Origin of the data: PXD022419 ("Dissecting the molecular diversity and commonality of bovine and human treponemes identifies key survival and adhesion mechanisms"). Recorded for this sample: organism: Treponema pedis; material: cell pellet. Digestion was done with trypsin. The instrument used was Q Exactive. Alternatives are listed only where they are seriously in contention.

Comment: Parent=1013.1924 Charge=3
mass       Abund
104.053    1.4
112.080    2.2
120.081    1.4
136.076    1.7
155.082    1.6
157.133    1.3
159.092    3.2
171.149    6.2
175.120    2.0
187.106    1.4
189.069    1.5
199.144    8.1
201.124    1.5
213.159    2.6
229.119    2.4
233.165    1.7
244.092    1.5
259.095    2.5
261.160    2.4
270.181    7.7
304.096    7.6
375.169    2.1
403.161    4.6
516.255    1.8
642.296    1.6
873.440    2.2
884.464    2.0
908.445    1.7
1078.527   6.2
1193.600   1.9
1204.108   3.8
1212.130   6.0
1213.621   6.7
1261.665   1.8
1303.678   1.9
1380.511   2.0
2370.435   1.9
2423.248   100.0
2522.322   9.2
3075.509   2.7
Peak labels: 175.120 = y1 +R | 2423.248 = y22 | 1212.130 = y22^2 | 2522.322 = y23 +V | 1261.665 = y23^2 | 189.069 = b2 +GM | 304.096 = b3 +D | 403.161 = b4 +V | 516.255 = b5 +L | 375.169 = a4 | 155.082 = PG internal | 213.159 = VL internal | 244.092 = EN internal | 104.053 = imm(M)
Top candidate: GMDVLVPGLGEIIGGSEREENLEILQNR
Certainty: 60%
Alternative assignments: none of these - 40%